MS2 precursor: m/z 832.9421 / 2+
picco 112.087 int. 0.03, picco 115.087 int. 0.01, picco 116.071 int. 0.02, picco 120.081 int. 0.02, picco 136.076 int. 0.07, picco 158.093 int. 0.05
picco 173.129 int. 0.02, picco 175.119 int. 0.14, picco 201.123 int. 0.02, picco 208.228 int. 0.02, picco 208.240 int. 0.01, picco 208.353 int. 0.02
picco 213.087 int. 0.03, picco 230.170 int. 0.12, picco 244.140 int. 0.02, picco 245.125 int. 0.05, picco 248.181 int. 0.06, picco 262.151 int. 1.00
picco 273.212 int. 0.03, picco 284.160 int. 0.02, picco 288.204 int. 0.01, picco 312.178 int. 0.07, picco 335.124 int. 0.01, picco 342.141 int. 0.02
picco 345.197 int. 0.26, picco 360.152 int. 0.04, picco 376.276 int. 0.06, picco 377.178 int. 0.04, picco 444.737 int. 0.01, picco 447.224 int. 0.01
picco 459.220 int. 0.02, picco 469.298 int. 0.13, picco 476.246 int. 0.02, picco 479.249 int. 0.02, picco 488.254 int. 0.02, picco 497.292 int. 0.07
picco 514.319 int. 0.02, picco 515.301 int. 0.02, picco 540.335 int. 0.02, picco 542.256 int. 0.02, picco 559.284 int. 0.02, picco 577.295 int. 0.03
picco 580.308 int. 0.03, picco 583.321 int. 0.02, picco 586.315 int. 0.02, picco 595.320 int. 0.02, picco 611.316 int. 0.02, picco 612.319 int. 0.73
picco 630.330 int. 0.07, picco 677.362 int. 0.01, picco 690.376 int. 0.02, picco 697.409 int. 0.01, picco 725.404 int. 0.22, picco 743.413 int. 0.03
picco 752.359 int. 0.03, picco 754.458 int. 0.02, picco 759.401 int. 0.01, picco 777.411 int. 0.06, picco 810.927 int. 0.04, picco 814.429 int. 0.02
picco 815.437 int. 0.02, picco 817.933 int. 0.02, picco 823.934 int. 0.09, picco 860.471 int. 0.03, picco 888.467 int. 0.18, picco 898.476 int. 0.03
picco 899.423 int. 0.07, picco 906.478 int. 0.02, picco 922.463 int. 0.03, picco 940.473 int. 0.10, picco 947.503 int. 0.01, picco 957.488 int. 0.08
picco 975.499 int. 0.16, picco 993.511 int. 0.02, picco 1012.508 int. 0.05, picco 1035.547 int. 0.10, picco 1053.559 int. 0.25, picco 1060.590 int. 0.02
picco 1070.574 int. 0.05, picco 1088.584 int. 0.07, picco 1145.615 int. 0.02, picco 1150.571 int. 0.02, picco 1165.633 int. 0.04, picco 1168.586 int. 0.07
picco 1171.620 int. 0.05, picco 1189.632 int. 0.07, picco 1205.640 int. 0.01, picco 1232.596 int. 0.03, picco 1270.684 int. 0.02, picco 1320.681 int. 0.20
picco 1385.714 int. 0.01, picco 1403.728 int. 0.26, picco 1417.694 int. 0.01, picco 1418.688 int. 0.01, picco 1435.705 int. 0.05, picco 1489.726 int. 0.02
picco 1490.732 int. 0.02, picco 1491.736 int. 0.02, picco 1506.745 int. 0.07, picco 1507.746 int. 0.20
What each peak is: 175.119 is y_1; 262.151 is y_2; 377.178 is y_3; 476.246 is y_4; 577.295 is y_5; 690.376 is y_6; 777.411 is y_7; 940.473 is y_8; 1053.559 is y_9; 1168.586 is y_10; 497.292 is b_3; 612.319 is b_4; 725.404 is b_5; 888.467 is b_6; 975.499 is b_7; 1088.584 is b_8; 1189.632 is b_9; 1403.728 is b_11; 158.093 is y_1-NH3; 244.140 is y_2-H2O; 245.125 is y_2-NH3; 360.152 is y_3-NH3; 459.220 is y_4-NH3; 559.284 is y_5-H2O; 759.401 is y_7-H2O; 922.463 is y_8-H2O; 1035.547 is y_9-H2O; 1150.571 is y_10-H2O; 1320.681 is y_12-H2O; 957.488 is b_7-H2O; 1070.574 is b_8-H2O; 1171.620 is b_9-H2O; 1270.684 is b_10-H2O; 1385.714 is b_11-H2O; 469.298 is a_3; 697.409 is a_5; 860.471 is a_6; 947.503 is a_7; 1060.590 is a_8; 823.934 is precursor-H2O²⁺; 173.129 is int. SL-CO; 201.123 is int. SL; 112.087 is imm(R-NH3); 136.076 is imm(Y); 230.170 is cleaved tag
Proposed peptide: (tmt)-N(-nh3)GIDIYSLTVDSR
Chance of being right: 0.70
Other candidates: another sequence or form [0.30]

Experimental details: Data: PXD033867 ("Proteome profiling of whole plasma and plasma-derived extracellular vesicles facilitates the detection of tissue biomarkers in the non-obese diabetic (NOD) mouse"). The origin of the sample is Mus musculus. Recorded for this sample: strain: NOD; fraction: HiRIEF fraction 01. Enzyme used for proteolysis: trypsin. Fragment spectra were generated by HCD and measured on Q Exactive HF.